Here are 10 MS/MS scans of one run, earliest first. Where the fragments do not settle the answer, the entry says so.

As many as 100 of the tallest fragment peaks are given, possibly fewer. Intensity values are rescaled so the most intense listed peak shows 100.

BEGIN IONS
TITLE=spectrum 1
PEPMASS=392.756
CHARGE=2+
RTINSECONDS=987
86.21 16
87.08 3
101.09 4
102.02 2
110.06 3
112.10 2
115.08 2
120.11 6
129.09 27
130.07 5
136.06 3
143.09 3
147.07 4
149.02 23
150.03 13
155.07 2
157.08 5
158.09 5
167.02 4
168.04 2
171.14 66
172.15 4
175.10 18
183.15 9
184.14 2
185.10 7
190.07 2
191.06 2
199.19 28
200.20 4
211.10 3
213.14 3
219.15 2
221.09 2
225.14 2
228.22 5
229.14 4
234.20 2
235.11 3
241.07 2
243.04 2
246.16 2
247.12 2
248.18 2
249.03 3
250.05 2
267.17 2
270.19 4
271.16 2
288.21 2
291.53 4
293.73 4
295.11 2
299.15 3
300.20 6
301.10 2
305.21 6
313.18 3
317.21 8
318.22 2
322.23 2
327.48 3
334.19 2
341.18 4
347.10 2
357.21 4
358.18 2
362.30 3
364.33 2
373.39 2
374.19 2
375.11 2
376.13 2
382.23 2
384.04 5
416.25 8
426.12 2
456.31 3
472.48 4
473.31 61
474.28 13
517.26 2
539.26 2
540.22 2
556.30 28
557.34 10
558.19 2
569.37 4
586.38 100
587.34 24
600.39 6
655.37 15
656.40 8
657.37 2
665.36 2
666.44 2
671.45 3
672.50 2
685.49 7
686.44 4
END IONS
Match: VVIGVAAR [near certain]
Modifications: none
Monoisotopic mass: 783.4967 Da
Protein match: Glycerate kinase (Ccel_2611, B8I6U7)
Stretches of unproven order: none
Fragment ions: 86.21 immonium L/I, 157.08 y1-H2O, 171.14 a2, 175.10 y1, 199.19 b2, 246.16 y2, 299.15 y3-H2O, 300.20 y3-NH3, 317.21 y3, 416.25 y4, 456.31 y5-NH3, 473.31 y5, 474.28 y5 13C, 569.37 y6-NH3, 586.38 y6, 587.34 y6 13C, 685.49 y7, 686.44 y7 13C

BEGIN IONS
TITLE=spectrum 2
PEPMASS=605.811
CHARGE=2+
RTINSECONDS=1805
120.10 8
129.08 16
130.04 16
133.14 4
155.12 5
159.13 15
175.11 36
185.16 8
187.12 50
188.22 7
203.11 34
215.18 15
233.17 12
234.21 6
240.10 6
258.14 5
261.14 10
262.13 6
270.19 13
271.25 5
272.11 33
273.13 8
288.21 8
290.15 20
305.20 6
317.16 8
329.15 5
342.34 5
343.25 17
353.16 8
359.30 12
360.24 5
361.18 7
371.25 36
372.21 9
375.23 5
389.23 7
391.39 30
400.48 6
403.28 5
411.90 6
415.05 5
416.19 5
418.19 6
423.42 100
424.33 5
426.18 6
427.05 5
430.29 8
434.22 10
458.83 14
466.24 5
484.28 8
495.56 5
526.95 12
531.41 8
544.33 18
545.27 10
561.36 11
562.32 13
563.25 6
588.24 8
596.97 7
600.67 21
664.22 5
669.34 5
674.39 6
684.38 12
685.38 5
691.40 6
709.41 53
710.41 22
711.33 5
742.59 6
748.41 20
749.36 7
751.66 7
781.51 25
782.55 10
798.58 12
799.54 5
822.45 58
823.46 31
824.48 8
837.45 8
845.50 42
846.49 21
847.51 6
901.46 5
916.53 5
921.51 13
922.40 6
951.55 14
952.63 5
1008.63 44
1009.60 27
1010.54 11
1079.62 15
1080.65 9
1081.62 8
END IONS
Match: MASVLFQEASK [near certain]
Modifications: none
Monoisotopic mass: 1209.6064 Da
Protein match: Protein serine/threonine phosphatase (Ccel_1338, B8I194)
Stretches of unproven order: S10-K11
Fragment ions: 120.10 immonium F, 129.08 y1-H2O, 175.11 a2, 185.16 b2-H2O, 203.11 b2, 234.21 y2, 272.11 b3-H2O, 288.21 y3-NH3, 290.15 b3, 305.20 y3, 361.18 a4, 371.25 b4-H2O, 372.21 b4-H2O 13C, 389.23 b4, 411.90 y7^2, 416.19 y4-H2O, 434.22 y4, 484.28 b5-H2O, 544.33 y5-H2O, 562.32 y5, 563.25 y5 13C, 691.40 y6-H2O, 709.41 y6, 710.41 y6 13C, 822.45 y7, 823.46 y7 13C, 921.51 y8, 922.40 y8 13C, 1008.63 y9, 1009.60 y9 13C, 1079.62 y10, 1080.65 y10 13C

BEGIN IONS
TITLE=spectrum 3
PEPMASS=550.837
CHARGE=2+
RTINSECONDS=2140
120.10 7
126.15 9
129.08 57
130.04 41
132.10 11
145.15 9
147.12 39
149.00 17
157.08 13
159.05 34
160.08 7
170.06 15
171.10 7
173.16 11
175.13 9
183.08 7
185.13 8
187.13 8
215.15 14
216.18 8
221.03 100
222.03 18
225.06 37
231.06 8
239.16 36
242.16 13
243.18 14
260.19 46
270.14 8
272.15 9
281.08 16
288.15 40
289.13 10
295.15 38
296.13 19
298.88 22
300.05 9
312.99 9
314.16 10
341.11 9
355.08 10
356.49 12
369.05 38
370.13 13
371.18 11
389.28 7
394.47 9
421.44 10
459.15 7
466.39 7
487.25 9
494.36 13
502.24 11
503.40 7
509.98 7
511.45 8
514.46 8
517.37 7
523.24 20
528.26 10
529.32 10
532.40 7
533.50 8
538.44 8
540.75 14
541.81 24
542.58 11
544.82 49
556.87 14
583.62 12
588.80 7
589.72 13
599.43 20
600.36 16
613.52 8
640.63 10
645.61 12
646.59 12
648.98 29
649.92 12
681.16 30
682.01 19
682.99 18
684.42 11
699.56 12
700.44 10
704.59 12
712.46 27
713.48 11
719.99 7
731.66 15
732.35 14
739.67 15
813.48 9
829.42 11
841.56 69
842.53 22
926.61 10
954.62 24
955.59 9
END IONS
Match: KNIVKEELK [long shot]; or KNIVKELEK [long shot]
Two adjacent residues could be the other way round.
Fragment ions for the first candidate: 129.08 y1-H2O, 147.12 y1, 215.15 a2, 225.06 b2-H2O, 242.16 y2-H2O, 243.18 b2, 260.19 y2, 389.28 y3, 541.81 parent-H2O^2, 712.46 b6, 713.48 b6 13C, 841.56 b7, 842.53 b7 13C, 954.62 b8

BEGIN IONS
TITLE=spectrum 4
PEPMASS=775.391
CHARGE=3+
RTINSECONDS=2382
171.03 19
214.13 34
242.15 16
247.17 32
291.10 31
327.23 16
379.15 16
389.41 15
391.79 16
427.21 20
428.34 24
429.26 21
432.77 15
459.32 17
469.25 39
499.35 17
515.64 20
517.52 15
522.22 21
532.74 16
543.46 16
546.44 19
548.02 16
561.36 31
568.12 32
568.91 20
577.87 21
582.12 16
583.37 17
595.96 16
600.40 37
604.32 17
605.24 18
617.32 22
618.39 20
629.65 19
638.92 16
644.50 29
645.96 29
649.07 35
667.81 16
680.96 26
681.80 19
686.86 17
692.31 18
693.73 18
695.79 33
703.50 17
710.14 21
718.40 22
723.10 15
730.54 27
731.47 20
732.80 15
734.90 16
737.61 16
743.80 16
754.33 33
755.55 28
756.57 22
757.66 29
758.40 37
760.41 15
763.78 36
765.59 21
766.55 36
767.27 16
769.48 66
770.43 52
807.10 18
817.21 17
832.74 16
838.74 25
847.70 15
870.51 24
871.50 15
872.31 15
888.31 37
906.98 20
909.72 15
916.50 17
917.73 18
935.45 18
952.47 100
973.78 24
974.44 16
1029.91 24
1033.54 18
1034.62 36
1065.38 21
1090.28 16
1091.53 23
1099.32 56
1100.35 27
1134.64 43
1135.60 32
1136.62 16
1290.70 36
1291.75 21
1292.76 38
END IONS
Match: unidentified

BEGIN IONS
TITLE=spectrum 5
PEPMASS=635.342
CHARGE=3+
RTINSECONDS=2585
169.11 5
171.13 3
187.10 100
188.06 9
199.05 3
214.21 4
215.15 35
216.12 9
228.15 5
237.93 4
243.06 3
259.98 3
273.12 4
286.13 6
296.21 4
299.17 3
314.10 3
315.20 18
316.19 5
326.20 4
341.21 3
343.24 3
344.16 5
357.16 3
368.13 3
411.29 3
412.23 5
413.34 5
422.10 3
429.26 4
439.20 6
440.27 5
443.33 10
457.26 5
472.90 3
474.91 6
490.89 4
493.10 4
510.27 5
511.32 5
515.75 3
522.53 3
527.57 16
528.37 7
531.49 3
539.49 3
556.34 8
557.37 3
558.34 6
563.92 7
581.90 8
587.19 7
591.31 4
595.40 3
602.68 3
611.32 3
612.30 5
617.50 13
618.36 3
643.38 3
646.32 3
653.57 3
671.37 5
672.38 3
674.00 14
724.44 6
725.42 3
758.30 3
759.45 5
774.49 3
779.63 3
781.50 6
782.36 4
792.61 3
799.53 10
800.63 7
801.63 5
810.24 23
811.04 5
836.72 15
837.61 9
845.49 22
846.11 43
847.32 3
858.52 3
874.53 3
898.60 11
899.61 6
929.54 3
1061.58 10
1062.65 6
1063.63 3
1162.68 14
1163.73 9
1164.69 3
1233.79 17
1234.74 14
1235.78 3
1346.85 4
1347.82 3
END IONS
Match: no confident match

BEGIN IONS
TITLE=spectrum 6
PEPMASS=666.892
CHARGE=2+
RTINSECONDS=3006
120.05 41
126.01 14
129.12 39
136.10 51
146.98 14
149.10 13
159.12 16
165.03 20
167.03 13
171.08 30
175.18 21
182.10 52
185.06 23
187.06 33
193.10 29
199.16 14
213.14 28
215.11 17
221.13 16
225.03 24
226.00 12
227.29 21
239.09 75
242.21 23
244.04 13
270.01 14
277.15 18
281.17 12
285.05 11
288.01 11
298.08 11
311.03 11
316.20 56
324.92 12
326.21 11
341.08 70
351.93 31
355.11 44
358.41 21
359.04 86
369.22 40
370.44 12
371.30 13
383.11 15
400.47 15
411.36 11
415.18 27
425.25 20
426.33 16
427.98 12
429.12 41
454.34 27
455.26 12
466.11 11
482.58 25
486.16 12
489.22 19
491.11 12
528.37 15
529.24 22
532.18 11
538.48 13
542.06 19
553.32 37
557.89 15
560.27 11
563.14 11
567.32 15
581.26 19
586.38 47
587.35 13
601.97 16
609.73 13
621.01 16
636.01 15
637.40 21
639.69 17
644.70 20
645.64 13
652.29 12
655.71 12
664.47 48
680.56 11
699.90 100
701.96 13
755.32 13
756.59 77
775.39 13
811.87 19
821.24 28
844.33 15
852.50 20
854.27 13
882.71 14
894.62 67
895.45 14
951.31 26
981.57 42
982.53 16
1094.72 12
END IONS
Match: IKVILVGEELGY [very likely]
Modifications: none
Monoisotopic mass: 1331.7701 Da
Protein match: LUD domain-containing protein (Ccel_2993, B8I8V5)
Stretches of unproven order: I1-K2, V3-I4, V6-E8
Fragment ions: 136.10 immonium Y, 182.10 y1, 239.09 y2, 242.21 b2, 454.34 b4, 567.32 b5, 852.50 b8, 981.57 b9, 982.53 b9 13C, 1094.72 b10

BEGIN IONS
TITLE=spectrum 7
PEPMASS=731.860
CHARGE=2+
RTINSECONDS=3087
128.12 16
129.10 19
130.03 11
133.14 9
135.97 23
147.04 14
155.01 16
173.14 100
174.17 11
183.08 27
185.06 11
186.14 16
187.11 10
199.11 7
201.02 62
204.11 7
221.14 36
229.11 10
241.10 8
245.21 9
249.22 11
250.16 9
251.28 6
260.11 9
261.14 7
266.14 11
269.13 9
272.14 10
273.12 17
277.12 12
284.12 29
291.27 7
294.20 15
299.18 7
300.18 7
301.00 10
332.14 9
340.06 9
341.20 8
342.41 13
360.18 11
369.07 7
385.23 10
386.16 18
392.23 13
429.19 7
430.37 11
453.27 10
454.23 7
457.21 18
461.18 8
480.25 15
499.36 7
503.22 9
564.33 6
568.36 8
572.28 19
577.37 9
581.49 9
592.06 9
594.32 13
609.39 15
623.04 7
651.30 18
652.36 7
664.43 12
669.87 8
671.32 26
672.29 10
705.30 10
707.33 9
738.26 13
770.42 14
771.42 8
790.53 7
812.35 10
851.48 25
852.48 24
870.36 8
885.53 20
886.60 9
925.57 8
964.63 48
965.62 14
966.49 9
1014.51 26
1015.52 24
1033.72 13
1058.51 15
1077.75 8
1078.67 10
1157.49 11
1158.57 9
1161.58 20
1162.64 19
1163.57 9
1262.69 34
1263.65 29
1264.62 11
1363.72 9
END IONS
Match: VTTFEDVVDYFK [near certain]
Modifications: none
Monoisotopic mass: 1461.7028 Da
Protein match: Uncharacterized protein (Ccel_2975, B8I8T7)
Stretches of unproven order: none
Fragment ions: 129.10 y1-H2O, 135.97 immonium Y, 147.04 y1, 173.14 a2, 183.08 b2-H2O, 201.02 b2, 284.12 b3-H2O, 294.20 y2, 457.21 y3, 572.28 y4, 581.49 y9^2, 623.04 y10-H2O^2, 671.32 y5, 672.29 y5 13C, 770.42 y6, 771.42 y6 13C, 885.53 y7, 886.60 y7 13C, 1014.51 y8, 1161.58 y9, 1262.69 y10, 1263.65 y10 13C, 1363.72 y11

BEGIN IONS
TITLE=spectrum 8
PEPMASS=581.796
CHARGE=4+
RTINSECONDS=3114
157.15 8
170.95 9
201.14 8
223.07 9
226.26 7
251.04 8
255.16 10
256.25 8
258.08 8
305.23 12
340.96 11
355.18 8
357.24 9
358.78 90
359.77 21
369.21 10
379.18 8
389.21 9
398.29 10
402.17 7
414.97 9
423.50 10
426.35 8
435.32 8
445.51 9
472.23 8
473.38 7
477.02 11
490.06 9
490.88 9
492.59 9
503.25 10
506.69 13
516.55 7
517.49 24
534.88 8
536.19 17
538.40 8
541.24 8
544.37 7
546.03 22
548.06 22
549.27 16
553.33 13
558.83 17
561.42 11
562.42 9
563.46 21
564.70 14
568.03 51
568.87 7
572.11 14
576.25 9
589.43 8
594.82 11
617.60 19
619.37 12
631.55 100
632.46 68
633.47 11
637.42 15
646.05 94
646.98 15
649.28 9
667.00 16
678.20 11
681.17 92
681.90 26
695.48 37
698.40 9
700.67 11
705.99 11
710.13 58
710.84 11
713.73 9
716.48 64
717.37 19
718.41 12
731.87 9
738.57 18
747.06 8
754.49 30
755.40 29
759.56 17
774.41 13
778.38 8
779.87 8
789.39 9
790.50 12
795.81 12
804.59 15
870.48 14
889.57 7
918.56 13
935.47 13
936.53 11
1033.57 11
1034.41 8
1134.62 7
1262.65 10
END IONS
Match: unknown

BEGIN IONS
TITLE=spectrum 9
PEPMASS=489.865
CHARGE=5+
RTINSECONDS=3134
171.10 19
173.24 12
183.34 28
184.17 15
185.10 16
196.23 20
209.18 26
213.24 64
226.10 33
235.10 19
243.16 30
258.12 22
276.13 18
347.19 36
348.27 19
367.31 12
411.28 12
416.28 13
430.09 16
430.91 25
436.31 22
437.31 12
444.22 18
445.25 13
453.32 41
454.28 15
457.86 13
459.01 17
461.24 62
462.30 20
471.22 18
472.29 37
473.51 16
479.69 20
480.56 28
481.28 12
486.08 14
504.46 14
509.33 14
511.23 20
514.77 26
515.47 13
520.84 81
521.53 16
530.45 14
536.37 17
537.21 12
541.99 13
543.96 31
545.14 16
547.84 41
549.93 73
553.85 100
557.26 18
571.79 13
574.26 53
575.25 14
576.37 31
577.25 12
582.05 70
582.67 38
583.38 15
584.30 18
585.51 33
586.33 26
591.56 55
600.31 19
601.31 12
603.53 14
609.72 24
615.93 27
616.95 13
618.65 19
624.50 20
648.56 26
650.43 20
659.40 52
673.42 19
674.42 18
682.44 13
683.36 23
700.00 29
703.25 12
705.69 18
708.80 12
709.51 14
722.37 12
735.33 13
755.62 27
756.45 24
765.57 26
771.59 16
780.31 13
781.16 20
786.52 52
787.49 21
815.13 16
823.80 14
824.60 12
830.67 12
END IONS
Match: unidentified

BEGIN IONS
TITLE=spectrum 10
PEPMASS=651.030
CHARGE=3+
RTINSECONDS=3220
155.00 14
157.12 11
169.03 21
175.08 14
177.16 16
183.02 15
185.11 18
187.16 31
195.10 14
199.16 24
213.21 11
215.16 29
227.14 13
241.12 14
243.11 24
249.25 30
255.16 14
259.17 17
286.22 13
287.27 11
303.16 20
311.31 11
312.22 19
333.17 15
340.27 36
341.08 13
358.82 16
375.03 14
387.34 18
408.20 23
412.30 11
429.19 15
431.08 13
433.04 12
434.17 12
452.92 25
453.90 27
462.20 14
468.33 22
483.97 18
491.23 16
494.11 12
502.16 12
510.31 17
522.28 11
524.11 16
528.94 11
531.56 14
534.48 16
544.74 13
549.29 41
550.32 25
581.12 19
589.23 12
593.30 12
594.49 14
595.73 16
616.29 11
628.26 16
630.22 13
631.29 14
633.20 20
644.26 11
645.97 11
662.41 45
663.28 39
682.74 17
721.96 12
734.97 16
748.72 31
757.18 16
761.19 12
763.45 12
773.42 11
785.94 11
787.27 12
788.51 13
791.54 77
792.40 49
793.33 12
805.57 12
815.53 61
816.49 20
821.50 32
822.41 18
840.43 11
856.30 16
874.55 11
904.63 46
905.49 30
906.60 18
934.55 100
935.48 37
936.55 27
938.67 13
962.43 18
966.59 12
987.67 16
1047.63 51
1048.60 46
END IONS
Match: IIGHEVVGEIIELSESVK [near certain]
Modifications: none
Monoisotopic mass: 1950.0674 Da
Protein match: Alcohol dehydrogenase GroES domain protein (Ccel_1030, B8I9D2)
Stretches of unproven order: G3-G8, S16-K18
Fragment ions: 227.14 b2, 333.17 y3, 462.20 y4, 549.29 y5, 581.12 b11^2, 662.41 y6, 773.42 y7-H2O, 791.54 y7, 792.40 y7 13C, 805.57 b8, 904.63 y8, 905.49 y8 13C, 934.55 b9, 935.48 b9 13C, 1047.63 b10

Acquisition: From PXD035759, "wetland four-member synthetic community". The sample: organism: Ruminiclostridium cellulolyticum + Desulfovibrio vulgaris + Methanospirillum hungatei + Methanosaeta concilii; strain: H10 + Hildenborough + JF-1 + GP6; material: cells (quad-culture cell pellet); medium: modified VM medium with 10 g/L cellulose. The sample was digested using trypsin. Fragmentation: HCD; instrument: LTQ Orbitrap Elite. Fragment masses are of low resolution, good to about 0.5 m/z.